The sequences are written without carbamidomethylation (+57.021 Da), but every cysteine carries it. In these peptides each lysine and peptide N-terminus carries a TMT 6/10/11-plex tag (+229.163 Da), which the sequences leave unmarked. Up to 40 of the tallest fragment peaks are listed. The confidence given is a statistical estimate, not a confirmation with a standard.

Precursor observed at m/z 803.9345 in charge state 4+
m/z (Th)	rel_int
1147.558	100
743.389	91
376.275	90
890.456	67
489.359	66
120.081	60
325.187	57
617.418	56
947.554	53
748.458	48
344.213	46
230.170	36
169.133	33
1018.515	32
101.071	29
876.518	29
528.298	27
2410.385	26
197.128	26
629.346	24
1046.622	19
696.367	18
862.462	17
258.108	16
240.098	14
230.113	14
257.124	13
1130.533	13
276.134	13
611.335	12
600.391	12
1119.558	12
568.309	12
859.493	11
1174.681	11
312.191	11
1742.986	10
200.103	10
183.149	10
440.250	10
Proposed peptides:
#1 NPSTNFQEPVQPLTQQQVAQMQLK, probability 0.99
Elemental formula: C135[13C]8H232N36[15N]2O43S
Theoretical neutral mass: 3211.7065 Da
Mass error: +0.7 ppm
Bonds covered: 15 of 23
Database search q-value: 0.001
Protein's organism: Homo sapiens
Neutral mass: 3211.709 Da
Stretches of unproven order: P2-S3, P9-Q16
Interpreted peaks: {"1147.558": "b8", "743.389": "b5", "376.275": "y1", "890.456": "b6", "489.359": "y2", "120.081": "imm. F", "325.187": "PVQ internal", "617.418": "y3", "947.554": "y6", "748.458": "y4", "344.213": "b1", "230.170": "whole tag", "169.133": "PV-CO internal", "1018.515": "b7", "101.071": "imm. Q", "876.518": "y5", "528.298": "b3", "197.128": "PV internal", "629.346": "b4", "1046.622": "y7", "696.367": "PLTQQQ internal", "862.462": "a6", "258.108": "QE internal", "240.098": "QE-H2O internal", "230.113": "TQ internal", "257.124": "QQ internal", "1130.533": "b8-NH3", "276.134": "FQ internal", "611.335": "b4-H2O", "600.391": "y3-NH3", "1119.558": "a8", "568.309": "PLTQQ internal", "859.493": "y5-NH3", "1174.681": "y8", "312.191": "PLT internal", "200.103": "AQ internal", "440.250": "QPLT internal"}

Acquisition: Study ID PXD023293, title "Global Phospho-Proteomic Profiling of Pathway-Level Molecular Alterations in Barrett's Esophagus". The sample originates from Homo sapiens. Conditions of this sample: material: esophageal biopsy; multiplexed: Barrett's esophagus, paired adjacent normal and non-Barrett's control biopsies. Digestion was done with trypsin. Acquisition instrument: Q Exactive HF-X. The peak lists were processed by MaxQuant, which moves fragments of known charge to their 1+ m/z.